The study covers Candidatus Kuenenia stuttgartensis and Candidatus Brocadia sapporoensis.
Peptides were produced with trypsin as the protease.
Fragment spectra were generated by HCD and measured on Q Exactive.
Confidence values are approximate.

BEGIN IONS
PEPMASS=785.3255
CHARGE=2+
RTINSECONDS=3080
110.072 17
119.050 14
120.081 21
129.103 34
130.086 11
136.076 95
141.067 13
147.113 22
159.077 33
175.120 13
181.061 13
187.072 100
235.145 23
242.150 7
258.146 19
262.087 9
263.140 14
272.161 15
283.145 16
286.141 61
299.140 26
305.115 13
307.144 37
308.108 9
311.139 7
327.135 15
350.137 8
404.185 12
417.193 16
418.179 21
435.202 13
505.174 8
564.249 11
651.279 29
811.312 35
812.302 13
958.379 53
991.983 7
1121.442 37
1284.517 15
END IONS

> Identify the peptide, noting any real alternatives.
GEVYYFC(+57.02)SEQC(+57.02)K, probability 99%

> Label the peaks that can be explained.
120.081 -> imm F; 129.103 -> y1-H2O; 130.086 -> y1-NH3; 136.076 -> imm Y; 147.113 -> y1; 159.077 -> a2; 187.072 -> b2; 235.145 -> internal-VY-CO; 258.146 -> a3; 263.140 -> internal-VY; 283.145 -> internal-YF-CO; 286.141 -> b3; 299.140 -> internal-YY-CO; 307.144 -> y2; 308.108 -> internal-FC(+57.02); 311.139 -> internal-YF; 327.135 -> internal-YY; 417.193 -> y3-H2O; 418.179 -> y3-NH3; 435.202 -> y3; 505.174 -> internal-C(+57.02)SEQ; 564.249 -> y4; 651.279 -> y5; 811.312 -> y6; 958.379 -> y7; 1121.442 -> y8; 1284.517 -> y9

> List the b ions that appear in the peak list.
b2 and b3.

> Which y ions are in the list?
y1, y2, y3, y4, y5, y6, y7, y8 and y9.

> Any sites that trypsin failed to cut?
There are none.

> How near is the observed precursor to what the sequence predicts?
Since the calculated m/z is 785.3211, the error works out to +5.7 ppm.